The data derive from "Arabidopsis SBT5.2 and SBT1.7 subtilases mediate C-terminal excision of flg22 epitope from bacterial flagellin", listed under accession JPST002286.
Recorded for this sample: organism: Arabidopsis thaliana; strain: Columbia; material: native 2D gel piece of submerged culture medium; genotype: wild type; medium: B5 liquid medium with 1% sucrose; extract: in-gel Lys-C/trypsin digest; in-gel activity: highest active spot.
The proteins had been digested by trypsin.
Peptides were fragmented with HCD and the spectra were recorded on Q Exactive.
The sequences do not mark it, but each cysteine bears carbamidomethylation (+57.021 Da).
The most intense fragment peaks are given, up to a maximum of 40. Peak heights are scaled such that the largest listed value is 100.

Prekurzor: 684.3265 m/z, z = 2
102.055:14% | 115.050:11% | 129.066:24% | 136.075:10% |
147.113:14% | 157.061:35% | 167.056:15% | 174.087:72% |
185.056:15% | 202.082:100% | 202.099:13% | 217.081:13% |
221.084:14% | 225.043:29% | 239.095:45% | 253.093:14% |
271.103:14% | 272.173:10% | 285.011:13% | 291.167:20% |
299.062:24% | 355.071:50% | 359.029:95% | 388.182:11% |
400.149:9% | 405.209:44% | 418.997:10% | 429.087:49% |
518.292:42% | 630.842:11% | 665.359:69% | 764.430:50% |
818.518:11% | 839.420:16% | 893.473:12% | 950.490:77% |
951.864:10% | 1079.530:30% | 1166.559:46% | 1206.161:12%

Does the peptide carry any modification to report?
Nope.

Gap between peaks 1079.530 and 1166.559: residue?
Subtraction gives 87.029, which matches the residue mass of serine (S) (87.032).

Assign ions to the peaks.
ion	m/z
y1	147.11
y3	291.17
y4	405.21
y5	518.29
y6	665.36
y7	764.43
y8	893.47
y9	950.49
y10	1079.53
y11	1166.56
b2	202.08
y4-NH3	388.18
b2-NH3	185.06
b3-H2O	271.10
b4-H2O	400.15
a2	174.09
int SE	217.08
Imm-E	102.06

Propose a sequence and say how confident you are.
NSSEGEVFLNGSK [confident]